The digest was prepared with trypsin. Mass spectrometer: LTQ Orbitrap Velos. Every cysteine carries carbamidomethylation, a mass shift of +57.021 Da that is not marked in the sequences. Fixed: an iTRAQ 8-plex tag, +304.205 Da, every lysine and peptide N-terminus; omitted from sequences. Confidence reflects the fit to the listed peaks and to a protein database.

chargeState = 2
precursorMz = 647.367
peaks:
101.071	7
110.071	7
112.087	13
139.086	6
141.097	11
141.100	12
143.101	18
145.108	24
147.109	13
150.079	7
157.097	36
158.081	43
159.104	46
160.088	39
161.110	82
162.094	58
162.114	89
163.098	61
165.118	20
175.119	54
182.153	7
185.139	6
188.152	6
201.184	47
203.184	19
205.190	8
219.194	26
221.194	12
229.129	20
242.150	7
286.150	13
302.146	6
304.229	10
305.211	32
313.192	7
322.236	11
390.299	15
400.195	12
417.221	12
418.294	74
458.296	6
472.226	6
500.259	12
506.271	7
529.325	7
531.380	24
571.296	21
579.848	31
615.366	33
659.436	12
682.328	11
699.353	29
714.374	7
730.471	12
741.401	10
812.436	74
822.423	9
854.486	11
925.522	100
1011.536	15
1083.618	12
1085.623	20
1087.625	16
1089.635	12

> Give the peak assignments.
101.071 [imm. Q] | 112.087 [imm. R-NH3] | 175.119 [y1] | 286.150 [y2-NH3] | 305.211 [whole tag] | 390.299 [a1] | 400.195 [y3-NH3] | 417.221 [y3] | 418.294 [b1] | 500.259 [y4-CH4SO] | 531.380 [b2] | 571.296 [y5-CH4SO] | 615.366 [parent-CH4SO++] | 659.436 [b3] | 699.353 [y6-CH4SO] | 730.471 [b4] | 812.436 [y7-CH4SO]

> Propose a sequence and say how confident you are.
{"ILQAM(ox)NQR": "99%"}

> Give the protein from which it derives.
Vesicle transport v-SNARE N-terminal domain-containing protein (PTTT1_LOCUS16438, A0A8J9S445), residues 168 to 175.

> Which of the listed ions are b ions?
b1, b2, b3 and b4.

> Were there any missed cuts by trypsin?
Zero missed sites.